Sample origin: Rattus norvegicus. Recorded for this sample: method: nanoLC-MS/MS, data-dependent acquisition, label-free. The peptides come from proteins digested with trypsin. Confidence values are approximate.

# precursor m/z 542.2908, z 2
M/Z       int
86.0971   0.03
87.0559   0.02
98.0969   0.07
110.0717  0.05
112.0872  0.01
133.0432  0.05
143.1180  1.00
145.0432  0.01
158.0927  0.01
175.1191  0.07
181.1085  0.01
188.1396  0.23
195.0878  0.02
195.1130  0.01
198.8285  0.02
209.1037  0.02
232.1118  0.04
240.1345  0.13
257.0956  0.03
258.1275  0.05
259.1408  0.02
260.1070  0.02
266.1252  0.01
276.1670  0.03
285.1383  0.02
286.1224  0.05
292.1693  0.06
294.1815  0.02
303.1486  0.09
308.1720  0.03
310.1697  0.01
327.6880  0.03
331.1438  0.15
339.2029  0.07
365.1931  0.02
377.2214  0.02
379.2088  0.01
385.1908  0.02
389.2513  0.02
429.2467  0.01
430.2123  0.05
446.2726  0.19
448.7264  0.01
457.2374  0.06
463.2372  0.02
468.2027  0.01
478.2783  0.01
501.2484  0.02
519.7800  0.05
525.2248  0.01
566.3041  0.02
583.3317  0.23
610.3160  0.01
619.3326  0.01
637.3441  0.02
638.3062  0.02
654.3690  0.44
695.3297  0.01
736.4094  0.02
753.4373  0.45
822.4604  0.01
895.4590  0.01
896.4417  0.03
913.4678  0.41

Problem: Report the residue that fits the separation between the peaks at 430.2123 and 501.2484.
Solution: A difference of 71.0361 is observed; it matches alanine (A), residue mass 71.0371.

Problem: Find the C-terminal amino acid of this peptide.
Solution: Arginine (R)

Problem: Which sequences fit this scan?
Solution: (+57.02)-LC(+57.02)VAHGITR
Certainty: 0.85

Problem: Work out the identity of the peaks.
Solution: imm L/I (86.0971), imm H (110.0717), imm R-NH3 (112.0872), imm C(cam) (133.0432), a1 (143.1180), y1-NH3 (158.0927), y1 (175.1191), internal-AH-CO (181.1085), internal-HG (195.0878), internal-AH (209.1037), internal-C(+57.02)V-CO (232.1118), y2-NH3 (259.1408), internal-C(+57.02)V (260.1070), internal-AHG (266.1252), y2 (276.1670), y5^2 (292.1693), a2 (303.1486), internal-VAH (308.1720), y6^2 (327.6880), b2 (331.1438), internal-VAHG (365.1931), y7^2 (377.2214), internal-AHGI (379.2088), y3 (389.2513), y4-NH3 (429.2467), b3 (430.2123), y4 (446.2726), y8-NH3^2 (448.7264), y8^2 (457.2374), internal-C(+57.02)VAH (468.2027), b4 (501.2484), y5-NH3 (566.3041), y5 (583.3317), a5 (610.3160), y6-NH3 (637.3441), b5 (638.3062), y6 (654.3690), b6 (695.3297), y7-NH3 (736.4094), y7 (753.4373), y8-H2O (895.4590), y8-NH3 (896.4417), y8 (913.4678)

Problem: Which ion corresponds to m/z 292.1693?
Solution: m/z 292.1693 is identified as y5^2, representing the last 5 residues (HGITR), charge 2+.

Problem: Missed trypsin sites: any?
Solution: None were missed.